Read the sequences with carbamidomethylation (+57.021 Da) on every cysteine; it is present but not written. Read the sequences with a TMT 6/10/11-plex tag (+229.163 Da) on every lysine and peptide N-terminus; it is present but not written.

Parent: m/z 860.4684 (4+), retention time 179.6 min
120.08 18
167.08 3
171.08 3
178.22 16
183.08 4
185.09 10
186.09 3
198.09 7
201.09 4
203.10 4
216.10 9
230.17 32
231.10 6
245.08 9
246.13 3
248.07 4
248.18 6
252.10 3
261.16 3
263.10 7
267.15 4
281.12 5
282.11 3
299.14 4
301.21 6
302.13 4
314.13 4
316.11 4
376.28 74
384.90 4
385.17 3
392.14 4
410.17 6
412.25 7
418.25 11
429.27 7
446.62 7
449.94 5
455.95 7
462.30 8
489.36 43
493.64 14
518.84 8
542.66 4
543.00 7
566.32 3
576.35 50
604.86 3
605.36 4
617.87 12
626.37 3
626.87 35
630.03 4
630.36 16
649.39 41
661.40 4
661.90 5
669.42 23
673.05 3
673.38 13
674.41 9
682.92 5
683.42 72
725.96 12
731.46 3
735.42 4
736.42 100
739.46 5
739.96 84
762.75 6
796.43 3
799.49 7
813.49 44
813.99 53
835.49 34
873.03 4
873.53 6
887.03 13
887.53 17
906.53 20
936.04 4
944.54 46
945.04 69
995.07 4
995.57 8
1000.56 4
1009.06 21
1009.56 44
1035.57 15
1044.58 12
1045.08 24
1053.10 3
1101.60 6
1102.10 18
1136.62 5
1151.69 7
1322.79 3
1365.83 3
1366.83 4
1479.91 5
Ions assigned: 120.08 [Imm-F]; 183.08 [int. EA-H2O]; 185.09 [int. TT-H2O]; 186.09 [int. AN]; 198.09 [int. NT-H2O]; 201.09 [int. EA]; 203.10 [int. TT]; 216.10 [int. NT]; 230.17 [whole tag]; 231.10 [int. TE]; 245.08 [int. DE]; 248.07 [int. SC]; 261.16 [int. LF]; 263.10 [int. FD]; 301.21 [b1]; 302.13 [int. TEA]; 316.11 [int. DEA]; 376.28 [y1]; 392.14 [int. FDE]; 410.17 [int. FFD]; 418.25 [y5++]; 429.27 [b2]; 455.95 [b8+++]; 462.30 [b4++]; 489.36 [y2]; 493.64 [b9+++]; 518.84 [b5++]; 542.66 [b10+++]; 543.00 [b10+++ 13C]; 566.32 [b3]; 576.35 [b6++]; 617.87 [b7-H2O++]; 626.87 [b7++]; 630.03 [b12+++]; 649.39 [y3]; 673.05 [b13+++]; 674.41 [b8-H2O++]; 683.42 [b8++]; 736.42 [y4]; 739.96 [b9++]; 813.49 [b10++]; 813.99 [b10++ 13C]; 835.49 [y5]; 887.03 [b11++]; 887.53 [b11++ 13C]; 906.53 [y6]; 944.54 [b12++]; 945.04 [b12++ 13C]; 1009.06 [b13++]; 1009.56 [b13++ 13C]; 1035.57 [y7]; 1044.58 [b14++]; 1045.08 [b14++ 13C]; 1101.60 [b15++]; 1136.62 [y8]; 1151.69 [b6]; 1365.83 [b8]; 1366.83 [b8 13C]
ID: AQHKLDTILFFDEANTTEAVSCIK (0.99)
Calculated mass: 3437.8473 Da
Bond coverage: 23 of 23
Protein match: E3 ubiquitin-protein ligase RNF213 (Rnf213, E9Q555)
Protein positions: 2437-2460
Organism: Mus musculus
Stretches of unproven order: none

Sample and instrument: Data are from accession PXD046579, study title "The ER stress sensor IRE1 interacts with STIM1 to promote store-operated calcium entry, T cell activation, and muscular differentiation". Sample from Mus musculus. Recorded for this sample: strain: mouse embryonic fibroblasts; material: cells; medium: 25 mM glucose medium; extract: Fe-NTA phosphopeptide enrichment; mixed genotypes: IRE1 knockout and IRE1 knockout with IRE1-HA re-expression. Digested with trypsin. Note that the data were acquired on Orbitrap Fusion Lumos with HCD fragmentation.